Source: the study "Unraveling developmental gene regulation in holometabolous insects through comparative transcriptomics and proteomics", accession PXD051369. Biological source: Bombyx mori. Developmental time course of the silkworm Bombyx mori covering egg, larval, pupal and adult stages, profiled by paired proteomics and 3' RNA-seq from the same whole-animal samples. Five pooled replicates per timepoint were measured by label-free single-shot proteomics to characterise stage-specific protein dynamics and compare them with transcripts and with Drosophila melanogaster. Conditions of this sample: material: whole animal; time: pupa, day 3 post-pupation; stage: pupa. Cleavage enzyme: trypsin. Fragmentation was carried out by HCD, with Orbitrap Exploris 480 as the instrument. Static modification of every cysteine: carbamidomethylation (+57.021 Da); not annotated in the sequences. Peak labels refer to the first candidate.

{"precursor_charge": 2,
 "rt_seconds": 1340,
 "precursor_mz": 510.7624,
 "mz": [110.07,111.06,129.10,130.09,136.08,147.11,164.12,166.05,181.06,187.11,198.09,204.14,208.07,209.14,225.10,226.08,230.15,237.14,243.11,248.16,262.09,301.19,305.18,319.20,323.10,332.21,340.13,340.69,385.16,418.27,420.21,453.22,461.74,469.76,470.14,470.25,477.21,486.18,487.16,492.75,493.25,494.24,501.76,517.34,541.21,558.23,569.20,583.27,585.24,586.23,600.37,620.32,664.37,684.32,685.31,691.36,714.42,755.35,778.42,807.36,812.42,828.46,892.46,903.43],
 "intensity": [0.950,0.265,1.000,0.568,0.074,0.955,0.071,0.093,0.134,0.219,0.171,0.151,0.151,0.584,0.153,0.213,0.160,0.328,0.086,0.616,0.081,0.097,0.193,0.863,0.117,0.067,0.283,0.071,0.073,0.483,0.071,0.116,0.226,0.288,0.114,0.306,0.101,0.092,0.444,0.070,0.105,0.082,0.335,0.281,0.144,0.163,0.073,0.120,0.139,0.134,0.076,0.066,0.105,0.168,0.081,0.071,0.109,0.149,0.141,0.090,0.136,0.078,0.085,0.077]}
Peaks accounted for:
- 129.10: y1-H2O
- 147.11: y1
- 319.20: y3
- 248.16: y2
- 130.09: y1-NH3
- 418.27: y4
- 487.16: b4-NH3
- 501.76: precursor-H2O++
- 340.13: b3-NH3
- 517.34: y5
- 226.08: b2-NH3
- 684.32: b6-H2O
- 230.15: y2-H2O
- 225.10: b2-H2O
- 755.35: b7-H2O
- 778.42: y7
- 585.24: b5-H2O
- 586.23: b5-NH3
- 714.42: y7-CH4SO
- 664.37: y6
- 301.19: y3-H2O
- 486.18: b4-H2O
- 243.11: b2
- 892.46: y8
- 262.09: internal NM[+15.9949]
- 828.46: y8-CH4SO
- 600.37: y6-CH4SO
Putative IDs:
1. QNNM[+15.9949]VVATK (99%)
Modified residues: oxidation on M4 | Formula: C41H73N13O15S | Calculated monoisotopic mass: 1019.5070 Da | Precursor error: +3.2 ppm | Matched intensity: 56% | Bonds covered: 8 of 8 | Precursor neutral mass: 1019.510 Da
Apparently also in the isolation window: HVLDKESHYDTGK, 3+, precursor 510.25. Ions: y2 204.14, b2 237.14, y3 305.18, y4 420.21, y5 583.27, y7 807.36